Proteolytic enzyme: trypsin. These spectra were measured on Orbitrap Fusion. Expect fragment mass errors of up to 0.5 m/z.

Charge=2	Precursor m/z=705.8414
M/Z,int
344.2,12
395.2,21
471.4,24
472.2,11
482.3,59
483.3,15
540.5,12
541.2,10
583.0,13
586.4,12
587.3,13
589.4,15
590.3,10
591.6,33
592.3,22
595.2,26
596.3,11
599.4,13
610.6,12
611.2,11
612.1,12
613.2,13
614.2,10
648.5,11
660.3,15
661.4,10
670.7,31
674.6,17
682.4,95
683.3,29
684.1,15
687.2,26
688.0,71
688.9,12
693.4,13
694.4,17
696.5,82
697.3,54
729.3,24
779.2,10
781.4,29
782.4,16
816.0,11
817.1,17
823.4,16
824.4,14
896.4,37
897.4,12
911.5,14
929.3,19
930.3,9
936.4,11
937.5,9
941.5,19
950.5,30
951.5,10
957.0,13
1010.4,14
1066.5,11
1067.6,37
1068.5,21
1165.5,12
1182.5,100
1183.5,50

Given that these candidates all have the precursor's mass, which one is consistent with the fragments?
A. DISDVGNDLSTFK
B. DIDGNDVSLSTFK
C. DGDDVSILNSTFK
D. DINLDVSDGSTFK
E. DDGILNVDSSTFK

B

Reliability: 99%
Identified fragments:
1182.5 → y(11)
682.4 → y(6)
696.5 → precursor-H2O^2
482.3 → y(4)
1183.5 → y(11) isotope
1067.6 → y(10)
896.4 → y(8)
591.6 → y(11)^2
781.4 → y(7)
683.3 → y(6) isotope
595.2 → y(5)
729.3 → b(7)
395.2 → y(3)
1068.5 → y(10) isotope
929.3 → b(9)
782.4 → y(7) isotope
483.3 → y(4) isotope
1010.4 → y(9)
613.2 → b(6)-NH3
344.2 → b(3)
897.4 → y(8) isotope
612.1 → b(6)-H2O
596.3 → y(5) isotope
648.5 → y(12)^2
930.3 → b(9) isotope